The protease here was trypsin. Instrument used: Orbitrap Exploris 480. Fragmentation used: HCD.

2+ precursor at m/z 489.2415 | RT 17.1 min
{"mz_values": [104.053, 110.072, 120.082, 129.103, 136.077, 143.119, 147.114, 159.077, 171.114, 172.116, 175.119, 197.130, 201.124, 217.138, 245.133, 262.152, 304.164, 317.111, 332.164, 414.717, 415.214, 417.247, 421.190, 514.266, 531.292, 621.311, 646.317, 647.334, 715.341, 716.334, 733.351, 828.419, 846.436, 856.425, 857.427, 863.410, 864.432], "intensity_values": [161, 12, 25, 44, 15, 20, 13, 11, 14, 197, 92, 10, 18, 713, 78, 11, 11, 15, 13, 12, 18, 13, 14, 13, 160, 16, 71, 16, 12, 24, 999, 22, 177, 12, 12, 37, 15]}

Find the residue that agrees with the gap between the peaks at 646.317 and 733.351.
The separation is 87.034, consistent with serine (S) at residue mass 87.032.

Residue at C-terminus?
It is arginine (R).

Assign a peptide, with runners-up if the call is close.
MISDNLER - 0.99

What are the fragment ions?
m/z 175.12: y1
m/z 304.16: y2
m/z 417.25: y3
m/z 531.29: y4
m/z 646.32: y5
m/z 733.35: y6
m/z 846.44: y7
m/z 245.13: b2
m/z 332.16: b3
m/z 514.27: y4-NH3
m/z 715.34: y6-H2O
m/z 828.42: y7-H2O
m/z 414.72: y7-H2O++
m/z 415.21: y7-NH3++
m/z 217.14: a2
m/z 201.12: internal IS
m/z 317.11: internal SDN
m/z 104.05: immonium M

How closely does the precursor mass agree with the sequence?
+3.7 ppm, based on a calculated m/z of 489.2397.

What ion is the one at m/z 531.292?
The annotation at m/z 531.292 is y4, which stands for the last 4 residues (NLER), charge 1+.

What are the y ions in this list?
y1, y2, y3, y4, y5, y6 and y7.

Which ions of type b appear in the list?
b2 and b3.